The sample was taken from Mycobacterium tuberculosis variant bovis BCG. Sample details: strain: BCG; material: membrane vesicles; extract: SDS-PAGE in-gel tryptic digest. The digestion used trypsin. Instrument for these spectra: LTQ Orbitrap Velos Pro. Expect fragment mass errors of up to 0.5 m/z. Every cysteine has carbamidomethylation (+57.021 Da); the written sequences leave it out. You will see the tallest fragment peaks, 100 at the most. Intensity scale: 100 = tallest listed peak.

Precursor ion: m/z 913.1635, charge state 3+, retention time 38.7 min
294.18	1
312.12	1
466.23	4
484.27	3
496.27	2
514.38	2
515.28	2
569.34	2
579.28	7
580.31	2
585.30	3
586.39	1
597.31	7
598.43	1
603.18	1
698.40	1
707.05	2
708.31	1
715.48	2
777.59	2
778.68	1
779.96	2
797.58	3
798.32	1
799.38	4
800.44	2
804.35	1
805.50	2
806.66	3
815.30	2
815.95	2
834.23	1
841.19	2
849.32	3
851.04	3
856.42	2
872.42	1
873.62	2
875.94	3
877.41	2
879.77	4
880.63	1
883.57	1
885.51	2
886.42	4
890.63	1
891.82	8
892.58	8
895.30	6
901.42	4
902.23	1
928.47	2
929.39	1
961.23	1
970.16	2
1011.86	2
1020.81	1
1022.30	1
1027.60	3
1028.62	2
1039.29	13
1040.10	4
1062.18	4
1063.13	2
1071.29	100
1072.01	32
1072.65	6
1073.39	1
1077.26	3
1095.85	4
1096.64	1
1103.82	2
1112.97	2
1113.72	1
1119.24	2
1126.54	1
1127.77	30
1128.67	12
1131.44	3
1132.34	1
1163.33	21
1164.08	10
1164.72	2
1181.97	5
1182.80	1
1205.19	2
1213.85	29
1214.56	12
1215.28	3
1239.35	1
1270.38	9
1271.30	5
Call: TPITALPTELAAM(ox)REVVETLAPIER
Confidence in the match: very strong
PTMs: oxidation on M13
Theoretical neutral mass: 2736.4732 Da
Mass error: -1.6 ppm
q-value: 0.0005
Peak assignments:
| m/z | ion |
|---|---|
| 466.23 | b5-H2O |
| 484.27 | b5 |
| 579.28 | b6-H2O |
| 580.31 | b6-H2O 13C |
| 585.30 | y5 |
| 586.39 | y5 13C |
| 597.31 | b6 |
| 598.43 | b6 13C |
| 799.38 | y7 |
| 800.44 | y7 13C |
| 851.04 | y15++ |
| 928.47 | y8 |
| 929.39 | y8 13C |
| 1027.60 | y9 |
| 1028.62 | y9 13C |
| 1071.29 | y19++ |
| 1077.26 | b20++ |
| 1127.77 | y20++ |
| 1163.33 | y21++ |
| 1213.85 | y22++ |
| 1270.38 | y23++ |